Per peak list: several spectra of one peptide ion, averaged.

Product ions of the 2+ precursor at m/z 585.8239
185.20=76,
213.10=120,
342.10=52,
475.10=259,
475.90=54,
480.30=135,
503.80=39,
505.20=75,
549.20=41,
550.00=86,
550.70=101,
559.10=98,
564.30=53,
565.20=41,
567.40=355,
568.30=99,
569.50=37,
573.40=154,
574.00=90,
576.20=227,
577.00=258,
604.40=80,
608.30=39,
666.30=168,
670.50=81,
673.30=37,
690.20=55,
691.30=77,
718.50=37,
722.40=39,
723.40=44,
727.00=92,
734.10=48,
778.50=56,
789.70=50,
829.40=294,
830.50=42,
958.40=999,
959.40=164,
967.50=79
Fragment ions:
* 480.30 = y4
* 567.40 = y5
* 666.30 = y6
* 829.40 = y7
* 958.40 = y8
* 213.10 = b2
* 342.10 = b3
* 505.20 = b4
* 604.40 = b5
* 691.30 = b6
* 967.50 = b8
* 549.20 = y5-H2O
* 673.30 = b6-H2O
* 185.20 = a2
* 577.00 = p-H2O++
* 568.30 = y5 M+1
* 830.50 = y7 M+1
* 959.40 = y8 M+1
Candidates, best first: {"LVEYVSYLGK": "99%"}
PTMs: none
Bonds covered: 6 of 9

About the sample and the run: The biological material was derived from Schizosaccharomyces pombe. Peptides were fragmented with CID. Fragment tolerance: 0.5 m/z.